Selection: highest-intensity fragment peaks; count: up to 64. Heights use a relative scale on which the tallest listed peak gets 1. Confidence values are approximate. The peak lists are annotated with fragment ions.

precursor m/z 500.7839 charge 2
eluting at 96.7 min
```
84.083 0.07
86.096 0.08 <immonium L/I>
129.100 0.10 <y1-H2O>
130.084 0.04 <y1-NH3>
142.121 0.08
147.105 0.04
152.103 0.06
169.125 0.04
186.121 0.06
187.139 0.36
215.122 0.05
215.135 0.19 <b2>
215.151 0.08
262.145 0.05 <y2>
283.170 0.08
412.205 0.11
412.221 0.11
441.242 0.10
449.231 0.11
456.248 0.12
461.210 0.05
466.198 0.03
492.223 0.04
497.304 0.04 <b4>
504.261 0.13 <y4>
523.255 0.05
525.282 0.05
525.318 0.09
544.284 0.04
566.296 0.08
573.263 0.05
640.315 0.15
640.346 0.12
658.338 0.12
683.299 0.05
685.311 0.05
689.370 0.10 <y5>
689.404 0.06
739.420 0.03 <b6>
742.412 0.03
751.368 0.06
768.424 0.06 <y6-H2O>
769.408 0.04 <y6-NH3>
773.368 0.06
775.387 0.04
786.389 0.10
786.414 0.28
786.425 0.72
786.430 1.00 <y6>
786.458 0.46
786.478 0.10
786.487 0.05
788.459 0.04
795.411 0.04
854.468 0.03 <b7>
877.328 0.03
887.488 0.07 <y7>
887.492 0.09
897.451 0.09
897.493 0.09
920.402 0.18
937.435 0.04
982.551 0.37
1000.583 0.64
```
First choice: LTPK(+57.02)ELDK 0.90
Molecular formula: C44H77N11O15; Precursor error: -6.8 ppm; Share of listed intensity explained: 25%; Backbone bonds with an ion: 6 of 7; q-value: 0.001; From protein: Urease subunit alpha (ureA, P14916); Species: Helicobacter pylori; Residues whose order the peaks leave open: E5-L6

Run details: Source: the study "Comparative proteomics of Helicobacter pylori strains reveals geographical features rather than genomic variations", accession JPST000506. Recorded for this sample: organism: Helicobacter pylori. Proteolysis: trypsin.